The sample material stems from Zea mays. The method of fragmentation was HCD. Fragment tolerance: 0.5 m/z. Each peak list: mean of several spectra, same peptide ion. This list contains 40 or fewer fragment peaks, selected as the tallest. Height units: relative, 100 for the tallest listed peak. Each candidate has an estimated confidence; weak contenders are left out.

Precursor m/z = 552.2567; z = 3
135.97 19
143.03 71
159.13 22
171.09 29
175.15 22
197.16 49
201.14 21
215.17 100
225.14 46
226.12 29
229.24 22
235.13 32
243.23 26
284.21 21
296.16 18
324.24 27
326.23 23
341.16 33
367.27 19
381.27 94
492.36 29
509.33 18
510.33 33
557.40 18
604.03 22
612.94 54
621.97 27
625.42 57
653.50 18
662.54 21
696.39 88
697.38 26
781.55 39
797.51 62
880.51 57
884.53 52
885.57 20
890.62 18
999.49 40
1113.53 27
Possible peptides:
1. ELAVENDSTADEPHK - confident
Chemical formula: C68H107N19O29 | Share of listed intensity explained: 56% | Cleavages seen: 12 of 14 | Residues the ladder does not order: A3-V4, H14-K15
Fragment annotation: 284.21 (y2) | 381.27 (y3) | 510.33 (y4) | 625.42 (y5) | 696.39 (y6) | 797.51 (y7) | 884.53 (y8) | 999.49 (y9) | 1113.53 (y10) | 557.40 (y10++) | 621.97 (y11++) | 509.33 (y14+++) | 243.23 (b2) | 492.36 (y4-H2O) | 662.54 (y12-H2O++) | 225.14 (b2-H2O) | 215.17 (a2) | 697.38 (y6 isotope) | 885.57 (y8 isotope)